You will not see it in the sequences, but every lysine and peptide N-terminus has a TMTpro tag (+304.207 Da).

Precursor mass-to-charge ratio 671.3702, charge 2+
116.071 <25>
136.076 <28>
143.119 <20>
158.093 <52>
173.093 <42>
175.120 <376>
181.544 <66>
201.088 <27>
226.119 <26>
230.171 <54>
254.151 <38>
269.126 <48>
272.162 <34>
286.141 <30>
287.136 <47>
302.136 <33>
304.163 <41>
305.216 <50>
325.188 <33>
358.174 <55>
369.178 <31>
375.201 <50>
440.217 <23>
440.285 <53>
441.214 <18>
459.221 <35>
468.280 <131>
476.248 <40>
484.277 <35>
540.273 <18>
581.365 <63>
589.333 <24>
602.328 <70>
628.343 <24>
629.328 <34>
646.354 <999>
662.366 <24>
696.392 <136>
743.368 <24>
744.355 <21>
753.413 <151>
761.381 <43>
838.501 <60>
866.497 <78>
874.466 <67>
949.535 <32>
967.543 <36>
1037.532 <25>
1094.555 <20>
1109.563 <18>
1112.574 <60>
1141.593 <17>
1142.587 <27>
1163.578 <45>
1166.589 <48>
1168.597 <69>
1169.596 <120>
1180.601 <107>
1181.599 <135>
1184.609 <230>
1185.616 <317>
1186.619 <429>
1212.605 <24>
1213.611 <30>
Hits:
1. YLDGLTAER (99%)
PTMs: only the fixed ones | Calculated monoisotopic mass: 1340.7261 Da | Matched intensity: 58% | Bond coverage: 8 of 8 | Measured neutral mass: 1340.726 Da | Order not shown by the fragments: none
Peaks accounted for: 175.12 y1 +R, 304.16 y2 +E, 375.20 y3 +A, 476.25 y4 +T, 589.33 y5 +L, 646.35 y6 +G, 761.38 y7 +D, 874.47 y8 +L, 468.28 b1 +Y, 581.37 b2 +L, 696.39 b3 +D, 753.41 b4 +G, 866.50 b5 +L, 967.54 b6 +T, 158.09 y1-17, 287.14 y2-17, 358.17 y3-17, 459.22 y4-17, 628.34 y6-18, 629.33 y6-17, 743.37 y7-18, 744.36 y7-17, 949.54 b6-18, 440.29 a1, 838.50 a5, 662.37 precursor-18(2+), 173.09 int TA, 201.09 int AE, 254.15 int GLT-18, 272.16 int GLT, 286.14 int LDG, 302.14 int TAE, 136.08 immonium Y, 305.22 intact tag

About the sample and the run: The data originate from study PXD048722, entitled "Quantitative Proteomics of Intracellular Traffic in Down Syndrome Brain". Sample: Mus musculus. Sample conditions: strain: Ts65Dn x B6C3F1 offspring; material: cerebral cortex synaptic fraction; extract: Triton-insoluble synaptic fraction. The digestion used trypsin. The instrument was Orbitrap Fusion.